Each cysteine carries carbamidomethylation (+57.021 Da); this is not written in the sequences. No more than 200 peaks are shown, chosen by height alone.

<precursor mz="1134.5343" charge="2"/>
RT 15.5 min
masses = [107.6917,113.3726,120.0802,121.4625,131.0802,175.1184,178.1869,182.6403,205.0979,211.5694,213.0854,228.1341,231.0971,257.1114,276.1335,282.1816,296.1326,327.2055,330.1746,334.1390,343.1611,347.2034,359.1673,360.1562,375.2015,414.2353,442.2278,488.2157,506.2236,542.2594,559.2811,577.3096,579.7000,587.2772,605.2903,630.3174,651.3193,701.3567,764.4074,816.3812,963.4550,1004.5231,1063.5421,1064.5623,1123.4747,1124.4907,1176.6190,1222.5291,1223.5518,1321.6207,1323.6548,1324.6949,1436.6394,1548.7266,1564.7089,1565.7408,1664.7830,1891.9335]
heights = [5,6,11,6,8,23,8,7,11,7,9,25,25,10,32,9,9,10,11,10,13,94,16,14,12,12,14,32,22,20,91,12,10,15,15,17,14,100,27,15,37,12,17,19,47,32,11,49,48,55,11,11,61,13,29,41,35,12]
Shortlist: {"TEFGAVVQDVVCFDAAPDATR": "confident, 99%"}
Mods: only the fixed ones
Chemical formula: C98H150N26O34S
Theoretical neutral mass: 2267.0528 Da
Precursor mass error: +0.5 ppm
Matched intensity: 64%
Bond coverage: 14 of 20
Order not fixed by the main ion series: T1-E2, F3-A5, P17-D18, A19-T20
Peak labels: 120.0802 immonium F | 175.1184 y1 | 205.0979 internal FG | 213.0854 b2-H2O | 228.1341 internal VQ | 231.0971 b2 | 276.1335 internal FGA | 330.1746 y3-NH3 | 334.1390 internal EFG | 343.1611 internal VQD | 347.2034 y3 | 360.1562 b3-H2O | 375.2015 internal FGAV | 442.2278 internal VVQD | 488.2157 b5-H2O | 506.2236 b5 | 542.2594 y5-NH3 | 559.2811 y5 | 587.2772 b6-H2O | 605.2903 b6 | 630.3174 y6 | 701.3567 y7 | 816.3812 y8 | 963.4550 y9 | 1123.4747 y10 | 1321.6207 y12 | 1436.6394 y13 | 1564.7089 y14

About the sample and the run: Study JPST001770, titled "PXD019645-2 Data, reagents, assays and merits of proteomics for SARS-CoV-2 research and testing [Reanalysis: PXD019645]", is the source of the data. Enzymatic digestion was performed using trypsin. Mass spectrometer used: Orbitrap Fusion Lumos.